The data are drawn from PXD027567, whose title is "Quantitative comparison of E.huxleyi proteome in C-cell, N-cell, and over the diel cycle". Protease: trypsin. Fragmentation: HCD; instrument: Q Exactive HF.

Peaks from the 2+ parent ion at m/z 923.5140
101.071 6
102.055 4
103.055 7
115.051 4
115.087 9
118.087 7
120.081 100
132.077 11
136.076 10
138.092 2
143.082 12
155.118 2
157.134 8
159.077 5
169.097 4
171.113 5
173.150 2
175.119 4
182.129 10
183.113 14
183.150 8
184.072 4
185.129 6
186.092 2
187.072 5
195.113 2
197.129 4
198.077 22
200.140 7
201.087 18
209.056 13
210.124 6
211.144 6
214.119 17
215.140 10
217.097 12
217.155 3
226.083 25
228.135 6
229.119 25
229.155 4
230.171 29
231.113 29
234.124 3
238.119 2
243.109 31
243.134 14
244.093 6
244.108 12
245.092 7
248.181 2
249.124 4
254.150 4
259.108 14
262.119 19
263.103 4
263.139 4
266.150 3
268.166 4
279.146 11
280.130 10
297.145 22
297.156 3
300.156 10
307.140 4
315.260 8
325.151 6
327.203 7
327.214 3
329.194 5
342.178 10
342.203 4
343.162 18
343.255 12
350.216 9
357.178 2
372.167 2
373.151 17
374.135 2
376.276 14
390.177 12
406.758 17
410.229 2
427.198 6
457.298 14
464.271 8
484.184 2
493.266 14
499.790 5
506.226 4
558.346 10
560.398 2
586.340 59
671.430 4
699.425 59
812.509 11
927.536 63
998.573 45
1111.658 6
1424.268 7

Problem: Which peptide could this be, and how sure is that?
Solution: (tmt)-LNELLDALEFNQVV (very strong, 99%)

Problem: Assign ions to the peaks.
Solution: 101.071 Q immonium, 102.055 E immonium, 118.087 y1, 120.081 F immonium, 217.155 y2, 230.171 intact tag, 300.156 internal-LDA, 315.260 a1, 327.203 y3-H2O, 342.178 internal-NQV, 342.203 internal-LLD, 343.255 b1, 357.178 internal-NEL, 390.177 internal-FNQ, 457.298 b2, 558.346 a3, 586.340 b3, 671.430 a4, 699.425 b4, 812.509 b5, 927.536 b6, 998.573 b7, 1111.658 b8

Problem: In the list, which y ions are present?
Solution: y1 and y2.

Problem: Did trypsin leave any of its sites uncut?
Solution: Count: 0.

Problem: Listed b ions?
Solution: b1, b2, b3, b4, b5, b6, b7 and b8.

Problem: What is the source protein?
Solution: RNA helicase (EHUX00137_LOCUS33520, A0A7S3T7E9), residues 292 to 305; it is shared, with other genes numbering 1.